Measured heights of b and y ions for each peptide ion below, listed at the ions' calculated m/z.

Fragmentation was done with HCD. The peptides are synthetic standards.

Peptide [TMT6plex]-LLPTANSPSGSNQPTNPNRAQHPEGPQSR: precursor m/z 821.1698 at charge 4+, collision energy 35
175.119	4	y1
343.254	13	b1
385.693	6	y7++
454.223	2	y8++
456.338	47	b2
487.262	2	y4
544.284	21	y5
553.391	1	b3
595.963	6	y16+++
654.439	23	b4
673.326	3	y6
705.674	1	y19+++
724.681	2	y20+++
725.476	32	b5
737.369	15	y13++
770.379	26	y7
786.043	16	y22+++
794.390	7	y14++
815.053	4	y23+++
839.519	29	b6
844.914	7	y15++
893.441	100	y16++
907.438	6	y8
926.551	33	b7
957.470	11	y17++
1014.491	15	y18++
1035.497	2	y9
1058.007	10	y19++
1086.518	17	y20++
1106.534	3	y10
1110.636	3	b9
1130.034	26	y21++
1167.657	2	b10
1178.561	56	y22++
1188.117	2	b21++
1222.077	7	y23++
1254.689	2	b11
1256.646	1	b22++
1279.098	3	y24++
1314.617	1	y25++
1368.732	2	b12

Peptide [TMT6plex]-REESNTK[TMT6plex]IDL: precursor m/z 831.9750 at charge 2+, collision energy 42
386.271	49	b1
515.314	18	b2
644.357	45	b3
652.372	55	b7++
708.914	18	b8++
717.471	14	y4
731.389	13	b4
766.428	100	b9++
818.518	9	y5
845.431	14	b5
946.479	21	b6
1019.593	12	y7
1277.679	15	y9

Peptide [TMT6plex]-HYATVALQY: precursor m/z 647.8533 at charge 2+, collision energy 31
182.081	6	y1
310.140	10	y2
351.692	33	b4++
367.229	10	b1
401.226	41	b5++
423.224	2	y3
436.745	58	b6++
493.287	3	b7++
530.292	11	b2
601.330	18	b3
702.377	43	b4
801.446	40	b5
872.483	100	b6
985.567	29	b7
1113.625	2	b8

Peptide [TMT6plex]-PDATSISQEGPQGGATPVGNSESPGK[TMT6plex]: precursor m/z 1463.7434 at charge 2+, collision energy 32
376.276	18	y1
433.297	4	y2
442.250	63	b2
513.287	13	b3
530.350	100	y3
614.335	19	b4
617.382	55	y4
701.367	24	b5
746.425	11	y5
814.451	39	b6
833.457	25	y6
901.483	20	b7
947.500	8	y7
1004.521	52	y8
1029.541	20	b8
1158.584	47	b9
1200.642	84	y10
1215.605	19	b10
1301.690	14	y11
1372.727	5	y12
1440.717	7	b12
1486.770	14	y14
1625.797	7	b15
1726.844	13	b16
1768.903	10	y17

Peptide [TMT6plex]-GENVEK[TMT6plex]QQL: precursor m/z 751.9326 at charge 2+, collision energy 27
287.192	8	b1
416.234	28	b2
530.277	12	b3
558.327	28	b6++
622.356	59	b7++
629.346	16	b4
686.385	100	b8++
745.477	32	y4
874.520	15	y5
973.588	7	y6
1087.631	15	y7
1216.673	6	y8